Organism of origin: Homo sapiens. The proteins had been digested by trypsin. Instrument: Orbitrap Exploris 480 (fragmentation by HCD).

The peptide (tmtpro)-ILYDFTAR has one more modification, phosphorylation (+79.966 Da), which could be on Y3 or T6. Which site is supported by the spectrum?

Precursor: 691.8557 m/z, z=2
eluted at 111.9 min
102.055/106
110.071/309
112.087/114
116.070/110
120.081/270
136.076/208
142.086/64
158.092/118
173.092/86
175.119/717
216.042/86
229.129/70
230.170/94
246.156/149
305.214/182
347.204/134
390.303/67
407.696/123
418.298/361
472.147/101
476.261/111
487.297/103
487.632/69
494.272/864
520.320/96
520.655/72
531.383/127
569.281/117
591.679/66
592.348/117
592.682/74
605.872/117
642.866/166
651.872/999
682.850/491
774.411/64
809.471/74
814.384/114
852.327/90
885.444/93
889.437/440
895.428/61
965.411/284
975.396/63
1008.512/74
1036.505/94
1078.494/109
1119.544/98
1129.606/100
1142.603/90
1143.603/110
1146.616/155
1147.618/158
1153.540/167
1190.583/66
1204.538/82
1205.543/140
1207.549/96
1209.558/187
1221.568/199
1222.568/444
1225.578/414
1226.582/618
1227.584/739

The peptide is (tmtpro)-ILY(ph)DFTAR; the site is Y3. y3 at 347.204, y4 at 494.272 and b4 at 889.437 can be matched with the modification on Y3, but not with it on T6.

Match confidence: 99%
Ion assignments:
m/z 112.087: imm(R-NH3)
m/z 120.081: imm(F)
m/z 136.076: imm(Y)
m/z 158.092: y1-NH3
m/z 175.119: y1
m/z 216.042: imm(Y(ph))
m/z 229.129: y2-NH3
m/z 246.156: y2
m/z 305.214: whole tag
m/z 347.204: y3
m/z 390.303: a1
m/z 418.298: b1
m/z 472.147: int(LY(ph)D)
m/z 476.261: y4-H2O
m/z 494.272: y4
m/z 531.383: b2
m/z 642.866: prec-H3PO4²⁺
m/z 682.850: prec-H2O²⁺
m/z 774.411: b3
m/z 852.327: y6
m/z 889.437: b4
m/z 965.411: y7
m/z 1008.512: a5
m/z 1036.505: b5
m/z 1119.544: b6-H2O
m/z 1190.583: b7-H2O